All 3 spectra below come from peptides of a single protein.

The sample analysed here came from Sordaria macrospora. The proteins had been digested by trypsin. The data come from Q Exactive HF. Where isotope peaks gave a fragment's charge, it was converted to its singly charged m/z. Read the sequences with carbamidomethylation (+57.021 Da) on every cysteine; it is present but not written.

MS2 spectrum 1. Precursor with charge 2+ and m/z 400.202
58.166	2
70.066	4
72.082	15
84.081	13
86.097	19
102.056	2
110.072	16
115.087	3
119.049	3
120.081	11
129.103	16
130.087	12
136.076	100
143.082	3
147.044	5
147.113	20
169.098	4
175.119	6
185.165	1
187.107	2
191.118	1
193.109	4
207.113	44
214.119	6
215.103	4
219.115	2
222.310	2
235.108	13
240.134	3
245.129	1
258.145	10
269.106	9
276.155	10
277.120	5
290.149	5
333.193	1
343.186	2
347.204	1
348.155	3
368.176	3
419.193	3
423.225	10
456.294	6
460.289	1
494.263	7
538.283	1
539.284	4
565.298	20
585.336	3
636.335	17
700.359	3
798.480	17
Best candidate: YAAAFEK [very strong]
Matched peaks: 84.081 (imm K-NH3), 102.056 (imm E), 115.087 (AA-CO internal), 120.081 (imm F), 129.103 (y_1-H2O), 130.087 (y_1-NH3), 136.076 (imm Y), 143.082 (AA internal), 147.113 (y_1), 191.118 (AF-CO internal), 207.113 (a_2), 214.119 (AAA internal), 219.115 (AF internal), 235.108 (b_2), 258.145 (y_2-H2O), 276.155 (y_2), 277.120 (FE internal), 290.149 (AAF internal), 348.155 (AFE internal), 419.193 (AAFE internal), 423.225 (y_3), 494.263 (y_4), 565.298 (y_5), 636.335 (y_6)

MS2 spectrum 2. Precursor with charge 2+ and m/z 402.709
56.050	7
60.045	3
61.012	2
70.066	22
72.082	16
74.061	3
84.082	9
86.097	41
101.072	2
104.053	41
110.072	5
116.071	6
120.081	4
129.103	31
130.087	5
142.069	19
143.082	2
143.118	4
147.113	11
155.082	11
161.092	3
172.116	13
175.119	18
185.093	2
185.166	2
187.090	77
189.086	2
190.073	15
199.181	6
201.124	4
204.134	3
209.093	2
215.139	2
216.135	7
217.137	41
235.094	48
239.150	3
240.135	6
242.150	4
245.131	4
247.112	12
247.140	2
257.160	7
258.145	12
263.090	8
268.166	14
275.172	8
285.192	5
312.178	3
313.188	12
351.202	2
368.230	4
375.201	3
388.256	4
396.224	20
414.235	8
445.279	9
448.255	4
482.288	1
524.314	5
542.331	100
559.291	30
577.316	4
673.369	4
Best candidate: MMPGLQK [very strong]
Matched peaks: 70.066 (imm P), 84.082 (imm K-NH3), 86.097 (imm L/I), 101.072 (imm Q), 104.053 (imm M), 129.103 (y_1-H2O), 130.087 (y_1-NH3), 147.113 (y_1), 235.094 (a_2), 257.160 (y_2-H2O), 258.145 (y_2-NH3), 263.090 (b_2), 268.166 (PGL internal), 275.172 (y_2), 388.256 (y_3), 396.224 (PGLQ internal), 445.279 (y_4), 542.331 (y_5), 673.369 (y_6)

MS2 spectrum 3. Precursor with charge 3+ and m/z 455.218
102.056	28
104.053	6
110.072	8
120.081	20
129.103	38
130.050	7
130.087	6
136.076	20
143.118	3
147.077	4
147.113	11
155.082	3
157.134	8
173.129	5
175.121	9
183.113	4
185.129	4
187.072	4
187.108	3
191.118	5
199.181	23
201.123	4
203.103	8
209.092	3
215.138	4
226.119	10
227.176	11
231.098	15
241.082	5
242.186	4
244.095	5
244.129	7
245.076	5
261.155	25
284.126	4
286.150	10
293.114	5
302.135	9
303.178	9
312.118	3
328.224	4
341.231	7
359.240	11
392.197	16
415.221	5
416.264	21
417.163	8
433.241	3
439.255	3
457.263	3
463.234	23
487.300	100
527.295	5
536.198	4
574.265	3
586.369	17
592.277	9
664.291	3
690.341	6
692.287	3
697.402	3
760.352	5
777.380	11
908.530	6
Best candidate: IITEADEEAMNK [very strong]
Matched peaks: 102.056 (imm E), 104.053 (imm M), 129.103 (y_1-H2O), 130.087 (y_1-NH3), 147.113 (y_1), 199.181 (a_2), 227.176 (b_2), 244.129 (y_2-NH3), 261.155 (y_2), 284.126 (TEA-H2O internal), 302.135 (TEA internal), 328.224 (b_3), 392.197 (y_3), 415.221 (ITEA internal), 417.163 (TEAD internal), 439.255 (b_4-H2O), 457.263 (b_4), 463.234 (y_4), 574.265 (y_5-H2O), 592.277 (y_5)

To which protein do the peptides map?
Elongation factor 3 (SMACR_03040, A0A8S8ZNZ7).

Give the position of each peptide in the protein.
MMPGLQK (296-302), YAAAFEK (358-364), IITEADEEAMNK (787-798).

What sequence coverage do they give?
Sequence coverage: 26/1056 residues, 2%.